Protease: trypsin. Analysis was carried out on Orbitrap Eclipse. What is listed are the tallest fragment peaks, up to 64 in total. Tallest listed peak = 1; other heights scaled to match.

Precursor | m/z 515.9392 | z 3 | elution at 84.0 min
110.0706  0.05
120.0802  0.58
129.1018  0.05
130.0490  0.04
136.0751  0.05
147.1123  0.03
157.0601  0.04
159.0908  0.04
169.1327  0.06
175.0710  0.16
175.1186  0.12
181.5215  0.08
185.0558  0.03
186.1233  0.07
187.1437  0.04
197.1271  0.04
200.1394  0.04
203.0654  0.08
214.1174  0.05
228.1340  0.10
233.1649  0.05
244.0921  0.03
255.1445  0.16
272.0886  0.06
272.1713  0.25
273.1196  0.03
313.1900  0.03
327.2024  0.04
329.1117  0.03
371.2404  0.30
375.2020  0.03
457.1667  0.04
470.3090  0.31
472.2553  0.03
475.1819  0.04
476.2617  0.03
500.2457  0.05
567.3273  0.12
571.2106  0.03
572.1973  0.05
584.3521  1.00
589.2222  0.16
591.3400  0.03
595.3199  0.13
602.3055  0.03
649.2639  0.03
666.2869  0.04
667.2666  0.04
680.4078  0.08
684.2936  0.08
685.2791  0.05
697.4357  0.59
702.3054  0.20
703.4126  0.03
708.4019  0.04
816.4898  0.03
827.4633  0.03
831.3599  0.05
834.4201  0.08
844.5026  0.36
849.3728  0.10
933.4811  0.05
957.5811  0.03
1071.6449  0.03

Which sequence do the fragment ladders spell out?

Precursor m/z 515.9392, charge 3+, neutral mass 1544.796 Da.

y series, reading in from the C-terminus, initial value water plus a proton (19.018):
y1 175.1186: +156.1008 = R
y2 272.1713: +97.0527 = P
y3 371.2404: +99.0691 = V
y4 470.3090: +99.0686 = V
y5 584.3521: +114.0431 = N
y6 697.4357: +113.0836 = L/I
y7 844.5026: +147.0669 = F
y8 957.5811: +113.0785 = L/I
Last y ion to whole peptide (MH+): 588.22 = a stretch of undetermined residues

Series: b; read from: N-terminus; start: a proton (1.007):
b2 203.0654: +202.0581 = a gap (could be A + M, or D + S, in either order)
b ion 475.1819: +272.1165 = a stretch of undetermined residues
b ion 589.2222: +114.0403 = N
b ion 702.3054: +113.0832 = L/I
b ion 849.3728: +147.0674 = F

So far the sequence reads [202.0581][272.1165]NLFLNVVPR, with masses in place of the unread parts. I and L are not distinguished.

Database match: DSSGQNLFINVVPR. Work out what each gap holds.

DS weighs 202.059, for the gap of 202.0581.
SGQ weighs 272.112, for the gap of 272.1165.
The peptide's calculated mass is 1544.795 Da.

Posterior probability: 0.99
Explained peaks: imm F = 120.0802; internal VP-CO = 169.1327; a2 = 175.0710; y1 = 175.1186; b2-H2O = 185.0558; y3++ = 186.1233; internal VP = 197.1271; internal NL-CO = 200.1394; b2 = 203.0654; internal NV = 214.1174; internal NL = 228.1340; y2-NH3 = 255.1445; b3-H2O = 272.0886; y2 = 272.1713; internal SGQ = 273.1196; internal INV = 327.2024; b4-H2O = 329.1117; y3 = 371.2404; internal NLF = 375.2020; b5-H2O = 457.1667; y4 = 470.3090; b5 = 475.1819; y5-NH3 = 567.3273; b6-H2O = 571.2106; b6-NH3 = 572.1973; y5 = 584.3521; b6 = 589.2222; y6-NH3 = 680.4078; b7-H2O = 684.2936; b7-NH3 = 685.2791; y6 = 697.4357; b7 = 702.3054; b8-H2O = 831.3599; y7 = 844.5026; b8 = 849.3728; y8 = 957.5811